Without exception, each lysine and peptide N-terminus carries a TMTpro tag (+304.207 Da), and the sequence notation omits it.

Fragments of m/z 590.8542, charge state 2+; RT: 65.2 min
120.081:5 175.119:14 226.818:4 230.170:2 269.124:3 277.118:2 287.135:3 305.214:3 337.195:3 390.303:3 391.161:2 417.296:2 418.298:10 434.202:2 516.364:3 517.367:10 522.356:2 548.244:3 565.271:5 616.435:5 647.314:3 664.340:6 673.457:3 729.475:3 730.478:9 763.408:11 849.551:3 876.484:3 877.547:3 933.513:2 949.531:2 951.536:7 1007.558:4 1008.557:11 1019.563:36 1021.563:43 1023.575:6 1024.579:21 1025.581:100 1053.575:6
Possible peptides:
* LVVGGFER, probability 0.99
Calculated monoisotopic mass: 1179.6936 Da
Precursor error: +0.2 ppm
Cleavages seen: 7 of 7
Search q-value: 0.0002
Observed mass: 1179.694 Da
Order not shown by the fragments: none
Labelled peaks: Imm-F at 120.081, y1 at 175.119, y2-17 at 287.135, tag ion at 305.214, a1 at 390.303, internal GGFE at 391.161, b1 at 418.298, y3-17 at 434.202, b2 at 517.367, y5-17 at 548.244, y5 at 565.271, b3 at 616.435, y6-17 at 647.314, y6 at 664.340, b4 at 673.457, b5 at 730.478, y7 at 763.408, a6 at 849.551, b6 at 877.547

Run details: The peptides result from digestion with trypsin. Source instrument: Orbitrap Fusion Lumos.